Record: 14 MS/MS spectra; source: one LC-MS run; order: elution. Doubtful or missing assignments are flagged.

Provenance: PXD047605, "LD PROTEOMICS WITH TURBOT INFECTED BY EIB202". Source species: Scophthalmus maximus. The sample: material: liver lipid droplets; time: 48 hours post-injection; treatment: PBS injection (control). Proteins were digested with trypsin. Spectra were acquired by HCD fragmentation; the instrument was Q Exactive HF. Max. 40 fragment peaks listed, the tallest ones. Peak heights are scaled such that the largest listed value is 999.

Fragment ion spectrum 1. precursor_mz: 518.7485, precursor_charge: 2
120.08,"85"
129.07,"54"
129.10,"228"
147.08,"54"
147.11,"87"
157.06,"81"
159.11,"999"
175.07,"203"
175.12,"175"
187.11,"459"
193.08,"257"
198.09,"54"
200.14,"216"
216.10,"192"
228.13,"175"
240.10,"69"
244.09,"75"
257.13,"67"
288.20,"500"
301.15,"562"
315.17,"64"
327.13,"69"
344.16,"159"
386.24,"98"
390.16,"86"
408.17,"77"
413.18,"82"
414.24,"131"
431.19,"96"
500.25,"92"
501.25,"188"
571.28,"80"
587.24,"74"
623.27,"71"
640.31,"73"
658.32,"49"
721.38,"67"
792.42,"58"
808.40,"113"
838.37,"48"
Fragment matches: 193.08: y2, 408.17: y4, 623.27: y6, 187.11: b2, 301.15: b3, 414.24: b4, 175.07: y2-H2O, 390.16: y4-H2O, 159.11: a2, 386.24: a4, 198.09: internal-SQ-H2O, 200.14: internal-NI-CO, 216.10: internal-SQ, 228.13: internal-NI, 257.13: internal-QQ, 315.17: internal-NIS, 344.16: internal-SQQ, 431.19: internal-SQQS
Top hit: SVNISQQSSS (firm, 99%)
Modifications: none | Monoisotopic mass: 1035.4833 Da | Neutral mass: 1035.482 Da | Residues the ladder does not order: S1-V2, S5-Q6, Q7-S8

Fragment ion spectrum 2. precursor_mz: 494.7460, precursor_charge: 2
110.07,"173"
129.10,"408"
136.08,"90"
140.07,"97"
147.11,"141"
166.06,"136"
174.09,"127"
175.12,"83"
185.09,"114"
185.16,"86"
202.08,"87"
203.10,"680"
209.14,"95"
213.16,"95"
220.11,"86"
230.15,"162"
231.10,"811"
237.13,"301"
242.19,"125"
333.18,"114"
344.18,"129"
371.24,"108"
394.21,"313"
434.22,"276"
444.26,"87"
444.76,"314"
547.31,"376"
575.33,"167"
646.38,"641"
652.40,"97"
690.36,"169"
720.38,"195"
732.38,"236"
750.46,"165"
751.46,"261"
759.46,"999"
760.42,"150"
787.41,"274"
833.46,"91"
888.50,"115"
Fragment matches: 175.12: y1, 371.24: y3, 575.33: y5, 690.36: y6, 787.41: y7, 394.21: y7 2+, 202.08: b2, 174.09: a2
Top hit: NSPDGFPVR (good, 85%) or something unlisted (speculative, 15%)
Modifications: none | Monoisotopic mass: 987.4774 Da | Neutral mass: 987.477 Da | Residues the ladder does not order: N1-S2, G5-F6, P7-V8

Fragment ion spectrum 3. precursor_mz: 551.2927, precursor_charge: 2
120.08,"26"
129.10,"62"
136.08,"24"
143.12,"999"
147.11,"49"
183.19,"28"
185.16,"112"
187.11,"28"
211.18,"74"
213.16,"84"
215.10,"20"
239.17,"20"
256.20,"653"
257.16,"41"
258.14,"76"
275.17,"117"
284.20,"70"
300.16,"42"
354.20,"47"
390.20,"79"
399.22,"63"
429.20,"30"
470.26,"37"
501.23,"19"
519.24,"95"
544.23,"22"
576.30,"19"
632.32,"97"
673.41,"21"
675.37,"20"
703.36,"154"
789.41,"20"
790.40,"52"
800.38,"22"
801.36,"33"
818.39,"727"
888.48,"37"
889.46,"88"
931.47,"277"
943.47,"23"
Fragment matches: 147.11: y1, 275.17: y2, 390.20: y3, 519.24: y4, 632.32: y5, 703.36: y6, 818.39: y7, 931.47: y8, 284.20: b2, 399.22: b3, 470.26: b4, 129.10: y1-H2O, 257.16: y2-H2O, 258.14: y2-NH3, 501.23: y4-H2O, 800.38: y7-H2O, 801.36: y7-NH3, 143.12: a1, 256.20: a2, 300.16: internal-LDA, 429.20: internal-DALE
Top hit: [+57.0215]-LLDALEDQK (fair, 80%) or something unlisted (speculative, 20%)
Neutral mass: 1100.571 Da

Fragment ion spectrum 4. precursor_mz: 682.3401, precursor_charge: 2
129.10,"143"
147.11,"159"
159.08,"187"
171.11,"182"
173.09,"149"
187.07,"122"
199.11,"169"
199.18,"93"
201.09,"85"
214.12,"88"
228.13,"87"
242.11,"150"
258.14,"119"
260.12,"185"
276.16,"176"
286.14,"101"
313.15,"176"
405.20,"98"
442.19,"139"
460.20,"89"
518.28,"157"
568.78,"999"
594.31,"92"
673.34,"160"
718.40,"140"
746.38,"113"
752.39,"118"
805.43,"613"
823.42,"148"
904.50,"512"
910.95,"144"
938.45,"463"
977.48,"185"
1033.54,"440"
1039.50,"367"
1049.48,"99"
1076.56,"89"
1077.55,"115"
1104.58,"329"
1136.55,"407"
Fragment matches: 147.11: y1, 276.16: y2, 752.39: y6, 823.42: y7, 938.45: y8, 1039.50: y9, 1136.55: y10, 568.78: y10 2+, 228.13: b3, 129.10: y1-H2O, 258.14: y2-H2O, 673.34: prec-H2O 2+
Top hit: GGLPTN[+0.9840]AYEAIEK (firm, 99%)
Modifications: deamidation on N6 | Monoisotopic mass: 1362.6667 Da | Neutral mass: 1362.666 Da | Residues the ladder does not order: G1-L3, Y8-I11

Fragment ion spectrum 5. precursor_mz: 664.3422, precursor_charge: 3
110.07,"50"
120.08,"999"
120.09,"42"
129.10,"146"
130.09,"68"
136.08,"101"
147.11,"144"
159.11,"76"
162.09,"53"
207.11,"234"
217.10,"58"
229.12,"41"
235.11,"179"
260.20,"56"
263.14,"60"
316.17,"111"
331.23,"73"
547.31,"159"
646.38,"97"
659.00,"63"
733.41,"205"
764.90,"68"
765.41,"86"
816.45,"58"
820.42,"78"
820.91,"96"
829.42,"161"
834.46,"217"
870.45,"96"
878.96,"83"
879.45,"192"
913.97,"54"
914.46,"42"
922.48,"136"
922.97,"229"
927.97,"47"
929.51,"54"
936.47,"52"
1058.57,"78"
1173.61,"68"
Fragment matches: 147.11: y1, 260.20: y2, 331.23: y3, 547.31: y5, 646.38: y6, 733.41: y7, 834.46: y8, 764.90: y14 2+, 829.42: y15 2+, 878.96: y16 2+, 922.48: y17 2+, 235.11: b2, 129.10: y1-H2O, 130.09: y1-NH3, 816.45: y8-H2O, 1058.57: y10-NH3, 820.42: y15-H2O 2+, 820.91: y15-NH3 2+, 870.45: y16-NH3 2+, 913.97: y17-NH3 2+, 217.10: b2-H2O, 316.17: b3-H2O, 207.11: a2, 229.12: internal-VE, 120.08: Imm-F, 765.41: y14 2+ isotope, 922.97: y17 2+ isotope
Top hit: FSVENNKD[-18.0106]QLTSVSEALK (fair, 75%) or something unlisted (speculative, 25%)
Neutral mass: 1990.005 Da

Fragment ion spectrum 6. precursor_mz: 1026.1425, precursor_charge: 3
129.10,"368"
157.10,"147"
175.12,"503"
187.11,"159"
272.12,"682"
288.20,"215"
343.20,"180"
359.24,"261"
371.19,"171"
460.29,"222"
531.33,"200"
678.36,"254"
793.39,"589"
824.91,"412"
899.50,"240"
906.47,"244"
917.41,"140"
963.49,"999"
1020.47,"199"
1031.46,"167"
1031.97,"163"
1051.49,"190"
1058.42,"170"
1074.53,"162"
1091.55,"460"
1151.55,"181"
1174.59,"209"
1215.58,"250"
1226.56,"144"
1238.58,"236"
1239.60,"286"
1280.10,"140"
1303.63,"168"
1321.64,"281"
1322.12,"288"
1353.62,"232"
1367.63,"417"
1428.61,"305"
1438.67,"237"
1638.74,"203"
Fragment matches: 175.12: y1, 288.20: y2, 359.24: y3, 460.29: y4, 531.33: y5, 1238.58: y11, 1367.63: y12, 1438.67: y13, 824.91: y15 2+, 1051.49: y19 2+, 1151.55: y21 2+, 1215.58: y23 2+, 1280.10: y24 2+, 1353.62: y25 2+, 157.10: b2, 272.12: b3, 371.19: b4, 1428.61: b14, 1638.74: b16, 129.10: a2, 343.20: a4, 1020.47: prec-NH3 3+
Top hit: GVDVM[+15.9949]EGASIHSNDPLAEMQGLDM[+31.9898]ATAIR (tentative, 55%) or GVDVM[+15.9949]EGASIHSNDPLAEM[+31.9898]QGLDMATAIR (speculative, 30%) or something unlisted (speculative, 15%)
The doubt is over which residue is modified.
Neutral mass: 3075.406 Da

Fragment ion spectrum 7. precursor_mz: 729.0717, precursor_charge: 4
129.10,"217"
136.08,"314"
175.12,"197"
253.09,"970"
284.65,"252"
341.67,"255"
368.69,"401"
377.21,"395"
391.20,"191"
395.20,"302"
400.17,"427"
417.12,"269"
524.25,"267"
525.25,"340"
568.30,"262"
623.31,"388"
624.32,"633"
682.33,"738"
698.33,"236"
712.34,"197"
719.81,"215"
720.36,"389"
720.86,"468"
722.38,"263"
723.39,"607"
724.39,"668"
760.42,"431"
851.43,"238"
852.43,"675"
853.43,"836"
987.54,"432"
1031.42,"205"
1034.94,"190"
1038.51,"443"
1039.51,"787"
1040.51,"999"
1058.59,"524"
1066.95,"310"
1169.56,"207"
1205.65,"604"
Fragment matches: 1031.42: y16 2+, 1066.95: y17 2+, 568.30: b5, 284.65: b5 2+, 682.33: b6, 341.67: b6 2+, 391.20: b7 2+, 852.43: b8, 129.10: y1-H2O, 136.08: Imm-Y
Top hit: HILGM[+15.9949]NVADYMSYLM[+31.9898]EEDEDAYKK (speculative, 25%) or HILGM[+15.9949]NVADYM[+31.9898]SYLMEEDEDAYKK (speculative, 10%) or something unlisted (fair, 65%)
The doubt is over which residue is modified.
Neutral mass: 2912.258 Da

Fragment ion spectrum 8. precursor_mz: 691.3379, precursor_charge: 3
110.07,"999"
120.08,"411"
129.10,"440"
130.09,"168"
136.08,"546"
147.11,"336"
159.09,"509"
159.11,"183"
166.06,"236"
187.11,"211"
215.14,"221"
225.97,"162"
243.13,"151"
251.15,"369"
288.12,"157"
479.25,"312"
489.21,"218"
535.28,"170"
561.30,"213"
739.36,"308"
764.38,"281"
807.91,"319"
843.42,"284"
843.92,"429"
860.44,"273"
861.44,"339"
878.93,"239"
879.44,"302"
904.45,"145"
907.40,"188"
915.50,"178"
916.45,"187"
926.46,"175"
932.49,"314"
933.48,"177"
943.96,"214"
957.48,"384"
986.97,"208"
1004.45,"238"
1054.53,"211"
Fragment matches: 561.30: y5, 926.46: y8, 1054.53: y9, 764.38: y13 2+, 843.42: y15 2+, 878.93: y16 2+, 986.97: y18 2+, 187.11: b2, 159.11: a2, 288.12: internal-SEA, 110.07: Imm-H, 159.09: Imm-W, 843.92: y15 2+ isotope, 879.44: y16 2+ isotope
Top hit: VSEAASSSWLQEHVADLSR (firm, 99%)
Modifications: none | Monoisotopic mass: 2070.9970 Da | Neutral mass: 2070.992 Da | Residues the ladder does not order: A5-S6, S7-L10, E12-V14, A15-R19

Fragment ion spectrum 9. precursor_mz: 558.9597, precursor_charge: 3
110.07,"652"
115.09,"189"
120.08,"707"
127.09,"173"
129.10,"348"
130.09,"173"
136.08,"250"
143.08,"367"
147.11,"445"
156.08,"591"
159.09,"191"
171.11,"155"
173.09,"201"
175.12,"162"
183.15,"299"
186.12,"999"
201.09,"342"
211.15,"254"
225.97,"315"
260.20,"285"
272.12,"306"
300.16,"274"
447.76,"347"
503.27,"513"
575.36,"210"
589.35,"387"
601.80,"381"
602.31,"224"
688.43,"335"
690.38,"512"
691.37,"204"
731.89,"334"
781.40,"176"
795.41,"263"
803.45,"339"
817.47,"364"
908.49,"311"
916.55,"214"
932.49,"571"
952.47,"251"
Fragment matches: 147.11: y1, 260.20: y2, 589.35: y5, 688.43: y6, 817.47: y7, 932.49: y8, 143.08: b2, 272.12: b3, 129.10: y1-H2O, 130.09: y1-NH3, 115.09: a2, 300.16: internal-ELG
Top hit: AAELGSNVDEVESLIK picked at isotope +1 (firm, 99%)
Modifications: none | Monoisotopic mass: 1672.8519 Da | Neutral mass: 1673.857 Da (M+1 peak) | Residues the ladder does not order: L4-V8, E12-L14

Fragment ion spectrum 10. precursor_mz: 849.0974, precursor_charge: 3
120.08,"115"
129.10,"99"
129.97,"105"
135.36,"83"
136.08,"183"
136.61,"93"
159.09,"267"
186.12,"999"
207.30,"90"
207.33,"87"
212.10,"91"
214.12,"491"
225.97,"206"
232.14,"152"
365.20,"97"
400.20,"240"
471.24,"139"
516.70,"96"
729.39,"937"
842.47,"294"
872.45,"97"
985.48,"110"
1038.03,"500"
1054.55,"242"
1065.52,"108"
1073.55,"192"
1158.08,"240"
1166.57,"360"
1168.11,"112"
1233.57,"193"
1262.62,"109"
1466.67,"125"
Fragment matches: 232.14: y2, 729.39: y7, 365.20: y7 2+, 842.47: y8, 1054.55: y10, 1038.03: y19 2+, 1073.55: y20 2+, 1166.57: y21 2+, 214.12: b2, 400.20: b3, 471.24: b4, 1158.08: y21-NH3 2+, 1262.62: b11-H2O, 186.12: a2, 212.10: internal-PN, 120.08: Imm-F, 159.09: Imm-W
Top hit: [+57.0215]-GVWAPNLHFNSPNPDIPALTDGR (tentative, 40%) or something unlisted (tentative, 60%)
Neutral mass: 2544.270 Da

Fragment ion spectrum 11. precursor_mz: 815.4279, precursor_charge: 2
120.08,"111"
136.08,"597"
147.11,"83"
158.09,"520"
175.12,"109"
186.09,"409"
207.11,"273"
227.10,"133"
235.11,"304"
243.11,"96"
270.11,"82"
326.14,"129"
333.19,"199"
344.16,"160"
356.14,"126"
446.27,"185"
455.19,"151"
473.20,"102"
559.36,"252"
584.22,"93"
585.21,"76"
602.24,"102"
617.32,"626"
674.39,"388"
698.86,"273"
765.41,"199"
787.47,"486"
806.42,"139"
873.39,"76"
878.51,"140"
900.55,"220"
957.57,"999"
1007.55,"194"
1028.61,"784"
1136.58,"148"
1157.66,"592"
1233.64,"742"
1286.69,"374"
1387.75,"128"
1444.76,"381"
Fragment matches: 175.12: y1, 333.19: y3, 446.27: y4, 559.36: y5, 674.39: y6, 787.47: y7, 900.55: y8, 957.57: y9, 1028.61: y10, 1157.66: y11, 1286.69: y12, 1387.75: y13, 1444.76: y14, 186.09: b2, 243.11: b3, 344.16: b4, 473.20: b5, 602.24: b6, 326.14: b4-H2O, 455.19: b5-H2O, 158.09: a2, 806.42: prec-H2O 2+
Top hit: [+57.0215]-GAGTEEAGLIDILASR (fair, 65%) or something unlisted (speculative, 35%)
Neutral mass: 1628.841 Da

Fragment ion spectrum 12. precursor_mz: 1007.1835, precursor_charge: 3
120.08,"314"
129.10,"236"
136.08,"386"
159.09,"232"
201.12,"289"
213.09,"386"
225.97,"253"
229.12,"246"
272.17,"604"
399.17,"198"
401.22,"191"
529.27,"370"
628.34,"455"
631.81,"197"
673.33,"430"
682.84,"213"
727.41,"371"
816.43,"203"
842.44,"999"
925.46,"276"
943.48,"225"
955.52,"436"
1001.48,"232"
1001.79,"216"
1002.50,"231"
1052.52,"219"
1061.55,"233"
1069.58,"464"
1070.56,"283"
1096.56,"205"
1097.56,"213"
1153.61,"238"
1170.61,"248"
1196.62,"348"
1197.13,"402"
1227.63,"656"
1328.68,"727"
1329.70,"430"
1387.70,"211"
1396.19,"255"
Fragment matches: 272.17: y2, 401.22: y3, 529.27: y4, 628.34: y5, 727.41: y6, 842.44: y7, 955.52: y8, 1069.58: y9, 1170.61: y10, 1227.63: y11, 1328.68: y12, 1096.56: y21 2+, 1196.62: y23 2+, 229.12: b2, 201.12: a2, 213.09: internal-DP, 399.17: internal-PDW, 159.09: Imm-W
Top hit: IDPDWSIASGHTPLTVTGTNLDVVQEPR picked at isotope +1 (firm, 99%)
Modifications: none | Monoisotopic mass: 3017.5094 Da | Neutral mass: 3018.529 Da (M+1 peak) | Residues the ladder does not order: I1-D2, P3-W5, S6-I7, A8-V16, P27-R28

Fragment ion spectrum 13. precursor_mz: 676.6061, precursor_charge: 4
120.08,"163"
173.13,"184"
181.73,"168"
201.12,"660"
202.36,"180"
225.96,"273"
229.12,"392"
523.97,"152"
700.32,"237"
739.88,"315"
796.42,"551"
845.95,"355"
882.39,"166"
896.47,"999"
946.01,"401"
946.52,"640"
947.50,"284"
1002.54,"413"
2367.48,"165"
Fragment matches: 739.88: y12 2+, 796.42: y13 2+, 845.95: y14 2+, 896.47: y15 2+, 946.01: y16 2+, 1002.54: y17 2+, 229.12: b2, 700.32: b7, 201.12: a2, 946.52: y16 2+ isotope
Top hit: VEAGDDILVTVLSC[+57.0215]LEH[+57.0215]EHVIGLK (speculative, 15%) or VEAGDDILVTVLSC[+57.0215]LEHEH[+57.0215]VIGLK (speculative, 15%) or something unlisted (fair, 70%)
The doubt is over which residue is modified.
Neutral mass: 2702.395 Da

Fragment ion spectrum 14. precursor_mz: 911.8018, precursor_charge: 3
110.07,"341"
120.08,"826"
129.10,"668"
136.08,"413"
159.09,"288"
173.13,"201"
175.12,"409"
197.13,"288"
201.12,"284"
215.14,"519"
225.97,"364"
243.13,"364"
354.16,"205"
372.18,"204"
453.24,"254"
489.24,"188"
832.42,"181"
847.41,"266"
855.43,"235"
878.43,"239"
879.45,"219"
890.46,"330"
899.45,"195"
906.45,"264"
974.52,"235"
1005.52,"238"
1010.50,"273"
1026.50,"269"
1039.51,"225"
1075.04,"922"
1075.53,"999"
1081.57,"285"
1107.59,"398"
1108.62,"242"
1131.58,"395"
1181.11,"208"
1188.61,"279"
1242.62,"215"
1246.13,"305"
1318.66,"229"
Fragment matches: 175.12: y1, 1026.50: y16 2+, 1075.04: y17 2+, 1131.58: y18 2+, 1181.11: y19 2+, 243.13: b2, 372.18: b3, 354.16: b3-H2O, 453.24: b4-H2O, 215.14: a2, 110.07: Imm-H, 159.09: Imm-W
Top hit: ELEVLPNIWALHEWSNWLTPER picked at isotope +1 (good, 85%) or something unlisted (speculative, 15%)
Modifications: none | Monoisotopic mass: 2731.3758 Da | Neutral mass: 2732.384 Da (M+1 peak) | Residues the ladder does not order: E1-L2, N7-E21